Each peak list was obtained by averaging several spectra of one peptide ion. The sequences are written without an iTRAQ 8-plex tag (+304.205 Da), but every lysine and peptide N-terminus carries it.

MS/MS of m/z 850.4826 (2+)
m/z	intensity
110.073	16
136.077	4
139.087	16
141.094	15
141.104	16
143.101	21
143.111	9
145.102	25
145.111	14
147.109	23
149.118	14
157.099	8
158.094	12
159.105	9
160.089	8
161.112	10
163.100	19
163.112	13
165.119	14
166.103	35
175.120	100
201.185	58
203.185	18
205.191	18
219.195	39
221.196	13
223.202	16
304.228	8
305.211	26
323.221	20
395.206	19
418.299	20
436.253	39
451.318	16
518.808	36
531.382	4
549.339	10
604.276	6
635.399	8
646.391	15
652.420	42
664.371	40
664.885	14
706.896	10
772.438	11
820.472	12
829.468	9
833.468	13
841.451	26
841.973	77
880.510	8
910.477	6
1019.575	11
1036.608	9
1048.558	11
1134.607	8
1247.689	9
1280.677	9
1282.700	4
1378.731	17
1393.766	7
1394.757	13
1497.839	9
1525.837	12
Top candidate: MIDNNRPPAVLR - 99%
Modified residues: only the fixed ones
Theoretical neutral mass: 1698.9506 Da
Explained intensity: 40%
Bond coverage: 6 of 11
Protein match: Fructose-bisphosphate aldolase class 1 (fbaB, P0A991)
Protein positions: 40-51
Species: Escherichia coli
Residues whose order the peaks leave open: N4-R6, P7-V10
What each peak is:
  175.120 y1
  841.973 p-NH3 2+
  652.420 y6
  664.371 b3
  436.253 b1
  518.808 y9 2+
  305.211 intact tag
  1394.757 b10-H2O
  158.094 y1-NH3
  1525.837 b11
  1048.558 b6
  1019.575 y9-NH3
  549.339 b2
  706.896 b10 2+
  1036.608 y9
  1247.689 y11-NH3
  1134.607 y10-NH3
  635.399 y6-NH3

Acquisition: Sample species: Escherichia coli. Method used for fragmentation: HCD.